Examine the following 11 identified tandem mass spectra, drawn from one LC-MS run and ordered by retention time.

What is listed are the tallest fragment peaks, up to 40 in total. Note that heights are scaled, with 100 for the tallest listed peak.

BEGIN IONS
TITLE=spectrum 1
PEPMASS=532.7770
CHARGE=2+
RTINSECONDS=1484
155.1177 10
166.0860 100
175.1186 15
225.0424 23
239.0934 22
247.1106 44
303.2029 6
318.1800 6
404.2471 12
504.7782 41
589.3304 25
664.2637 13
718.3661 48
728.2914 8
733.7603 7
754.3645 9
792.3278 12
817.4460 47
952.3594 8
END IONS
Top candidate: VM(+15.99)VEGQTGVK as its M+1 isotope [0.99]
Theoretical neutral mass: 1062.5379 Da
Share of listed intensity explained: 41%
Marked peaks: 303.2029 y(3) | 404.2471 y(4) | 589.3304 y(6) | 718.3661 y(7) | 817.4460 y(8) | 247.1106 b(2) | 318.1800 a(3)

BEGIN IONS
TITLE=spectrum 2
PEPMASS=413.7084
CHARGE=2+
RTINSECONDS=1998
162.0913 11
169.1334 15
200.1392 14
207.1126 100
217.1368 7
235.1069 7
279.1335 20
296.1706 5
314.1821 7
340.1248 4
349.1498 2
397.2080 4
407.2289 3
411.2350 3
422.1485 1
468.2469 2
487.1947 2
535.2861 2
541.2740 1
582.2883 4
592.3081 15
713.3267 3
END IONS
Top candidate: SFGGAKPY [0.99]
Theoretical neutral mass: 825.4021 Da
Precursor mass error: +0.2 ppm
Share of listed intensity explained: 74%
Cleavage: one end was not made by the enzyme
Marked peaks: 279.1335 y(2) | 407.2289 y(3) | 535.2861 y(5) | 592.3081 y(6) | 235.1069 b(2) | 349.1498 b(4) | 207.1126 a(2) | 200.1392 internal-AK | 314.1821 internal-GGAK

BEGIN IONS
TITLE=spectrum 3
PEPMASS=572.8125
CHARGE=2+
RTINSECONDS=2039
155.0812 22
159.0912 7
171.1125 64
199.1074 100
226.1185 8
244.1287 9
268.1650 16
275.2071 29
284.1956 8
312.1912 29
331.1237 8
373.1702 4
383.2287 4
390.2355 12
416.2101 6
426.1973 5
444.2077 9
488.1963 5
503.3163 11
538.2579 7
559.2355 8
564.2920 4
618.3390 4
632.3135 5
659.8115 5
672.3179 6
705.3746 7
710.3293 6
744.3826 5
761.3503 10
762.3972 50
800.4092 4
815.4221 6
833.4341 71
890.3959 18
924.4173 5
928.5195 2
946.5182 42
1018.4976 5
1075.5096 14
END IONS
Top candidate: (+26.02)-TALAGSDIDKK [0.85]
Theoretical neutral mass: 1143.6136 Da
Precursor mass error: -2.7 ppm
Share of listed intensity explained: 72%
Marked peaks: 275.2071 y(2) | 390.2355 y(3) | 503.3163 y(4) | 618.3390 y(5) | 705.3746 y(6) | 762.3972 y(7) | 833.4341 y(8) | 946.5182 y(9) | 199.1074 b(2) | 312.1912 b(3) | 383.2287 b(4) | 744.3826 y(7)-H2O | 815.4221 y(8)-H2O | 171.1125 a(2) | 284.1956 a(3) | 244.1287 internal-DK | 331.1237 internal-AGSD | 373.1702 internal-GSDI

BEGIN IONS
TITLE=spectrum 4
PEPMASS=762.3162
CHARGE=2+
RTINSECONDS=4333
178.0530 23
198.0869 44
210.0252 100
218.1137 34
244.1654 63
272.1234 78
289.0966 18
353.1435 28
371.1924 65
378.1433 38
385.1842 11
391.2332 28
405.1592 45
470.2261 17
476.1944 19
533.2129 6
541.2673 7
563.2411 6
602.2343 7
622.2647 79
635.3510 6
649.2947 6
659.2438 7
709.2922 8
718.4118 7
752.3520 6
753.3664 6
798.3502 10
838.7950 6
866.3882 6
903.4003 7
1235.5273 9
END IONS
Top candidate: GC(+57.02)APGSEVGSPFC(+57.02)AQ [0.90]
Theoretical neutral mass: 1522.6181 Da
Precursor mass error: -0.1 ppm
Share of listed intensity explained: 34%
Cleavage: one end was not made by the enzyme
Marked peaks: 218.1137 y(2) | 378.1433 y(3) | 622.2647 y(5) | 709.2922 y(6) | 1235.5273 y(12) | 289.0966 b(3) | 659.2438 b(7) | 405.1592 internal-PFC(+57.02) | 470.2261 internal-PGSEV | 476.1944 internal-PFC(+57.02)A

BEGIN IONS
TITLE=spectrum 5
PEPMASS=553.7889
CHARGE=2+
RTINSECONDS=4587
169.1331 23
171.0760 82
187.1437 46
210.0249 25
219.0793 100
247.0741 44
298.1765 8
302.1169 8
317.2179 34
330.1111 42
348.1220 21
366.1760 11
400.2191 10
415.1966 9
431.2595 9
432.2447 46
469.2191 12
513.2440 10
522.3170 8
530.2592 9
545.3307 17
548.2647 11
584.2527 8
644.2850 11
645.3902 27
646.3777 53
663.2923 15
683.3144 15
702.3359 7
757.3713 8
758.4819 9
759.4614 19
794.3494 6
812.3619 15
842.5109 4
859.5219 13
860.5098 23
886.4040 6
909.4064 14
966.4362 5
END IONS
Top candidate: DMTITLN(+0.98)AVK [0.99]
Theoretical neutral mass: 1105.5689 Da
Precursor mass error: -5.1 ppm
Share of listed intensity explained: 47%
Marked peaks: 317.2179 y(3) | 432.2447 y(4) | 545.3307 y(5) | 646.3777 y(6) | 759.4614 y(7) | 860.5098 y(8) | 247.0741 b(2) | 348.1220 b(3) | 330.1111 b(3)-H2O | 219.0793 a(2)

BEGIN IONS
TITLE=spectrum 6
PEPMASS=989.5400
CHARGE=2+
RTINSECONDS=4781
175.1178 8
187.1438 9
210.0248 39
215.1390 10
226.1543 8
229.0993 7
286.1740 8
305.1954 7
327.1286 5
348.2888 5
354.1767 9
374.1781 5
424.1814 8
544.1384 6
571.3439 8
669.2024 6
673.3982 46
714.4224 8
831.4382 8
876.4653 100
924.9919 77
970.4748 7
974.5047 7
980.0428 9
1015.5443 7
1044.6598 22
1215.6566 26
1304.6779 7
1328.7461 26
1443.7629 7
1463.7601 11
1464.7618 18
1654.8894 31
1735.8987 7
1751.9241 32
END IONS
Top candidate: KPPPNDLSLQVDLSIQGR as its M+1 isotope [0.99]
Theoretical neutral mass: 1976.0691 Da
Share of listed intensity explained: 68%
Marked peaks: 175.1178 y(1) | 673.3982 y(6) | 1015.5443 y(9) | 1215.6566 y(11) | 1328.7461 y(12) | 1443.7629 y(13) | 1654.8894 y(15) | 1751.9241 y(16) | 876.4653 y(16) 2+ | 924.9919 y(17) 2+ | 226.1543 b(2) | 1304.6779 b(12) | 305.1954 b(3)-H2O | 831.4382 b(8)-H2O | 980.0428 precursor-H2O 2+ | 327.1286 internal-PND | 424.1814 internal-PPND

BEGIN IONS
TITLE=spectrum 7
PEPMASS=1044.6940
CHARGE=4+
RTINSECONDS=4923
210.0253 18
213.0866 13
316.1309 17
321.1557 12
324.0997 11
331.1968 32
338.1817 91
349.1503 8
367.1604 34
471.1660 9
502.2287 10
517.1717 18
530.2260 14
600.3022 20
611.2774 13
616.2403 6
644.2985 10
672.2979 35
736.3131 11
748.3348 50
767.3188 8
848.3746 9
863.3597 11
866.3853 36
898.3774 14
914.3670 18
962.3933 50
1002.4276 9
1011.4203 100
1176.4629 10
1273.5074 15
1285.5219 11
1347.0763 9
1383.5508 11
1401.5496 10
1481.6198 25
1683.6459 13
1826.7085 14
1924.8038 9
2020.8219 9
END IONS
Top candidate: WEYC(+57.02)KVPSC(+57.02)GDVPGPDYAAPPPAEEDC(+57.02)YVDHGTDYR as its M+3 isotope [0.90]
Theoretical neutral mass: 4171.7299 Da
Share of listed intensity explained: 55%
Marked peaks: 338.1817 y(2) | 611.2774 y(5) | 748.3348 y(6) | 863.3597 y(7) | 1285.5219 y(10) | 1826.7085 y(15) | 962.3933 y(16) 2+ | 2020.8219 y(17) | 316.1309 b(2) | 767.3188 b(5) | 866.3853 b(6) | 1481.6198 b(12) | 321.1557 y(2)-NH3 | 848.3746 b(6)-H2O | 213.0866 internal-PD | 324.0997 internal-YC(+57.02) | 367.1604 internal-PGPD | 517.1717 internal-PSC(+57.02)GD | 530.2260 internal-PGPDY | 616.2403 internal-PSC(+57.02)GDV

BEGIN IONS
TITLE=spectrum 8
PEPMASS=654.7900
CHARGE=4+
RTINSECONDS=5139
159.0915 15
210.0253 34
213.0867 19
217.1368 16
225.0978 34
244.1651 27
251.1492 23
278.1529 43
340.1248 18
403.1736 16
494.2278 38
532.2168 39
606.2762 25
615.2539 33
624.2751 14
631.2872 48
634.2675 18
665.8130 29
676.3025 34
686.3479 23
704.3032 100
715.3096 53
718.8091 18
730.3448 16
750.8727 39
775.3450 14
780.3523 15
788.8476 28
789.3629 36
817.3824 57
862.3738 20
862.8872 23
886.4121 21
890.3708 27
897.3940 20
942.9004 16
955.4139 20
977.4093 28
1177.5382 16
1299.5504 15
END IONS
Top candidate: RDMETALC(+57.02)LSHDFFC(+57.02)VHSEMK as its M+3 isotope [0.99]
Theoretical neutral mass: 2612.1280 Da
Share of listed intensity explained: 62%
Marked peaks: 278.1529 y(2) | 494.2278 y(4) | 631.2872 y(5) | 730.3448 y(6) | 890.3708 y(7) | 1299.5504 y(10) | 718.8091 y(11) 2+ | 955.4139 y(15) 2+ | 403.1736 b(3) | 532.2168 b(4) | 704.3032 b(6) | 817.3824 b(7) | 977.4093 b(8) | 1177.5382 b(10) | 715.3096 b(12) 2+ | 788.8476 b(13) 2+ | 862.3738 b(14) 2+ | 615.2539 b(5)-H2O | 676.3025 a(6) | 225.0978 internal-SH | 340.1248 internal-SHD

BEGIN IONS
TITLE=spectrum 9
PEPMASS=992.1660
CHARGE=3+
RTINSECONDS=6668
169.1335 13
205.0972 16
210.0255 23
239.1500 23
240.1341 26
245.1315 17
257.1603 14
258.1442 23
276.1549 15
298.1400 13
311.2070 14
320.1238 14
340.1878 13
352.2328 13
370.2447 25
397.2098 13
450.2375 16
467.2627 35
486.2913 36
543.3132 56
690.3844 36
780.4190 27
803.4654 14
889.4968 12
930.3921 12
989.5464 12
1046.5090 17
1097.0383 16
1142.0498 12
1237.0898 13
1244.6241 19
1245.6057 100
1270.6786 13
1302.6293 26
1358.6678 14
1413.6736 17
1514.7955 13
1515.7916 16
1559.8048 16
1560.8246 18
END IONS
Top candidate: KQLNPAETGEMVDGDRLEWLFGPLEK as its M+2 isotope [0.90]
Theoretical neutral mass: 2971.4750 Da
Share of listed intensity explained: 54%
Marked peaks: 276.1549 y(2) | 486.2913 y(4) | 543.3132 y(5) | 690.3844 y(6) | 803.4654 y(7) | 989.5464 y(8) | 780.4190 y(13) 2+ | 1358.6678 y(24) 2+ | 257.1603 b(2) | 370.2447 b(3) | 1413.6736 b(13) | 1142.0498 b(20) 2+ | 258.1442 y(2)-H2O | 239.1500 b(2)-H2O | 240.1341 b(2)-NH3 | 352.2328 b(3)-H2O | 467.2627 b(4)-NH3 | 205.0972 internal-FG | 298.1400 internal-PAE | 340.1878 internal-PLE | 397.2098 internal-GPLE

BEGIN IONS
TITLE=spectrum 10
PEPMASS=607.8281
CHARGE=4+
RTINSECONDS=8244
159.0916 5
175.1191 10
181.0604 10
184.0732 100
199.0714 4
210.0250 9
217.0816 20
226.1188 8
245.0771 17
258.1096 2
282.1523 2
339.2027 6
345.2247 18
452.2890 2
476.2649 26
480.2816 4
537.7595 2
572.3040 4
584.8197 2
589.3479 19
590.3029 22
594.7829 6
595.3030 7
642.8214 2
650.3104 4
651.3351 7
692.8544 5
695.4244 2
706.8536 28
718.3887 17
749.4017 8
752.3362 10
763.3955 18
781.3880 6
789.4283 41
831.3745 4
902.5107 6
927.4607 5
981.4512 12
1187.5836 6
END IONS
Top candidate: DELKETDSRIPQLIAEIMGLR as its M+1 isotope [0.99]
Theoretical neutral mass: 2426.2839 Da
Share of listed intensity explained: 51%
Marked peaks: 175.1191 y(1) | 345.2247 y(3) | 476.2649 y(4) | 589.3479 y(5) | 718.3887 y(6) | 789.4283 y(7) | 902.5107 y(8) | 245.0771 b(2) | 831.3745 b(7) | 537.7595 b(9) 2+ | 1187.5836 b(10) | 642.8214 b(11) 2+ | 706.8536 b(12) 2+ | 763.3955 b(13) 2+ | 217.0816 a(2) | 226.1188 internal-PQ | 339.2027 internal-IPQ | 452.2890 internal-IPQL

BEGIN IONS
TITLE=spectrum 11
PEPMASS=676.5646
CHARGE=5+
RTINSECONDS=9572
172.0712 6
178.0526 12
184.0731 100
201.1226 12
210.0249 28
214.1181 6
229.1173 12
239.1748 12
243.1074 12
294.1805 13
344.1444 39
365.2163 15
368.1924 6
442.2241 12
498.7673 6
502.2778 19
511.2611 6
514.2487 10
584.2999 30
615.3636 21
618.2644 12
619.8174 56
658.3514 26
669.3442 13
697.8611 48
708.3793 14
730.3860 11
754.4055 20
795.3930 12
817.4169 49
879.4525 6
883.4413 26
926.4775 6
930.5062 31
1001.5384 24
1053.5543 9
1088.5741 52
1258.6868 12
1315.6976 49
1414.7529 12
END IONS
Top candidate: KHGSTIMGAIGNAVGLIDDLVGGLSALSDLHAFK as its M+1 isotope [0.99]
Theoretical neutral mass: 3376.7813 Da
Share of listed intensity explained: 75%
Marked peaks: 294.1805 y(2) | 365.2163 y(3) | 502.2778 y(4) | 615.3636 y(5) | 730.3860 y(6) | 817.4169 y(7) | 930.5062 y(8) | 1001.5384 y(9) | 1088.5741 y(10) | 1258.6868 y(12) | 1315.6976 y(13) | 658.3514 y(13) 2+ | 1414.7529 y(14) | 879.4525 y(17) 2+ | 511.2611 b(5) | 883.4413 b(9) | 442.2241 b(9) 2+ | 498.7673 b(10) 2+ | 1053.5543 b(11) | 584.2999 b(12) 2+ | 619.8174 b(13) 2+ | 669.3442 b(14) 2+ | 697.8611 b(15) 2+ | 754.4055 b(16) 2+ | 172.0712 internal-GN | 201.1226 internal-LS | 214.1181 internal-VGG | 229.1173 internal-ID | 243.1074 internal-GNA | 344.1444 internal-IDD

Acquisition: Species of origin: Salmo salar. Conditions of this sample: material: blood plasma. The protein sample was treated with trypsin for digestion. Acquired on Q Exactive.